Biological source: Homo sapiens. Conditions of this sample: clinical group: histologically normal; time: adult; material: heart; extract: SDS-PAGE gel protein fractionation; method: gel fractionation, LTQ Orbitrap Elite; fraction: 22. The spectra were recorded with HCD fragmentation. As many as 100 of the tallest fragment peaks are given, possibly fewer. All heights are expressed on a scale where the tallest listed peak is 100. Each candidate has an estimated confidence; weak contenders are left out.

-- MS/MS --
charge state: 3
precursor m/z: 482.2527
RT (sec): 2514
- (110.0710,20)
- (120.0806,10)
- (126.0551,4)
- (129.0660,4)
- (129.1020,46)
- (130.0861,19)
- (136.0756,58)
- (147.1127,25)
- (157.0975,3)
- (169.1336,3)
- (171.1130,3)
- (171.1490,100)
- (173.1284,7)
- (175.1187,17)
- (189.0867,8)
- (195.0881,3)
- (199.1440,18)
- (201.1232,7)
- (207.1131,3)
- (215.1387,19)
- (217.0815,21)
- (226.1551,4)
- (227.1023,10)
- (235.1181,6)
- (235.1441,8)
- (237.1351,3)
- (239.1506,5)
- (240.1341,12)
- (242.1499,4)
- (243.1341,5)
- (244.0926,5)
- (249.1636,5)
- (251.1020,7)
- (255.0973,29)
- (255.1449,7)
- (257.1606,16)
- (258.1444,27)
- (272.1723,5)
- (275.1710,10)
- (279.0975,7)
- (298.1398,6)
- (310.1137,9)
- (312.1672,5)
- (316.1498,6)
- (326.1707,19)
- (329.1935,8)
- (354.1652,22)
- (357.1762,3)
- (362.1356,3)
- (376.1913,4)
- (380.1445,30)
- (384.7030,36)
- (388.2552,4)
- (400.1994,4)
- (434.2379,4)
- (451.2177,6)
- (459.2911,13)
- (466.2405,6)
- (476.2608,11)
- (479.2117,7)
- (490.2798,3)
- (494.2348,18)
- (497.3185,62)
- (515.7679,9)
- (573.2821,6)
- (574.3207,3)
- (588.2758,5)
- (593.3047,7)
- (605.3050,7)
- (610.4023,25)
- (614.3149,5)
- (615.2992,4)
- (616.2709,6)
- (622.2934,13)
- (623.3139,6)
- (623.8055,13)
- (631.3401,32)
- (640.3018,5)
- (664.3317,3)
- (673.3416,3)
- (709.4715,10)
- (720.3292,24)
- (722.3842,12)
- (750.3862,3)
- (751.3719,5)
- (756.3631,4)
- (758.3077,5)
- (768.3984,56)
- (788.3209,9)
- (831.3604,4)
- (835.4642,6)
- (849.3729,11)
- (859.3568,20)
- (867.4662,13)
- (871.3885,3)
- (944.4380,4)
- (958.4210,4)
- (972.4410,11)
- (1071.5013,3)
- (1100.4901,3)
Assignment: VVTDYVHGDALQK (prob. 99%)
PTMs: none; Formula: C64H101N17O21; Calculated monoisotopic mass: 1443.7358 Da; Share of listed intensity explained: 57%; Bond coverage: 12 of 12; Protein's organism: Homo sapiens; Residues the ladder does not order: none
Fragment assignments: 171.15 a2 | 136.08 imm Y | 768.40 y7 | 129.10 y1-H2O | 384.70 y7²⁺ | 631.34 y6 | 380.14 TDY internal | 258.14 y2-NH3 | 147.11 y1 | 217.08 TD internal | 110.07 imm H | 130.09 y1-NH3 | 199.14 b2 | 257.16 y2-H2O | 459.29 y4 | 867.47 y8 | 623.81 y11²⁺ | 275.17 y2 | 515.77 y9²⁺ | 310.11 HGD internal | 189.09 TD-CO internal | 173.13 VT-CO internal | 479.21 VTDY internal | 251.10 DY-CO internal | 279.10 DY internal | 201.12 VT internal | 298.14 VTD-H2O internal | 573.28 y10²⁺ | 316.15 VTD internal | 244.09 GDA internal | 614.31 y6-NH3 | 751.37 y7-NH3 | 434.24 y8²⁺ | 388.26 y3 | 376.19 y7-NH3²⁺ | 400.20 YVH internal | 242.15 LQ internal | 574.32 y5 | 357.18 GDAL internal | 673.34 y12²⁺ | 750.39 y7-H2O | 195.09 HG internal | 237.14 VH internal | 664.33 y12-H2O²⁺ | 362.14 TDY-H2O internal